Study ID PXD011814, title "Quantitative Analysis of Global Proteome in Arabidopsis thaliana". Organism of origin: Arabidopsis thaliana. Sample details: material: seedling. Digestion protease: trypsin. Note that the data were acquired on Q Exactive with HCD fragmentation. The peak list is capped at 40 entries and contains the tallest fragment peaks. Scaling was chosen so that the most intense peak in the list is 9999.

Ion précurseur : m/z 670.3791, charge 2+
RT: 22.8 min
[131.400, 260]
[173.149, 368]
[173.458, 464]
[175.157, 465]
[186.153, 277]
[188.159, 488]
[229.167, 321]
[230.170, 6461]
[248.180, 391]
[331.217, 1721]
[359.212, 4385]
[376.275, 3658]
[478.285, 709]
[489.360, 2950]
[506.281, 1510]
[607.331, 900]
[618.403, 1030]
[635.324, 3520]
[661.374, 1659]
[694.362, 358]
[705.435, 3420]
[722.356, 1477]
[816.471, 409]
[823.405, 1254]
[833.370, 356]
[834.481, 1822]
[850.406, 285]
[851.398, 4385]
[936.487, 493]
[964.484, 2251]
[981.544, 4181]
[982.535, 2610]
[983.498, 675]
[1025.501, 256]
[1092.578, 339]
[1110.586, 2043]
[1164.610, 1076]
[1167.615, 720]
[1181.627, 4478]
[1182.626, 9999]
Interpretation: [TMT6plex]-EFESELK[TMT6plex] (99%)
Mods: a TMT 6/10/11-plex tag on the N-terminus and a TMT 6/10/11-plex tag on K7 | Error: -0.0 ppm | Intensity explained: 65% | Backbone bonds with an ion: 6 of 6 | Observed mass: 1338.744 Da | Residues whose order the peaks leave open: none
Fragment matches:
mz,ion
230.170,tag ion
331.217,a1
359.212,b1
376.275,y1
478.285,a2
489.360,y2
506.281,b2
607.331,a3
618.403,y3
635.324,b3
661.374,precursor-H2O++
694.362,a4
705.435,y4
722.356,b4
816.471,y5-H2O
823.405,a5
834.481,y5
851.398,b5
936.487,a6
964.484,b6
981.544,y6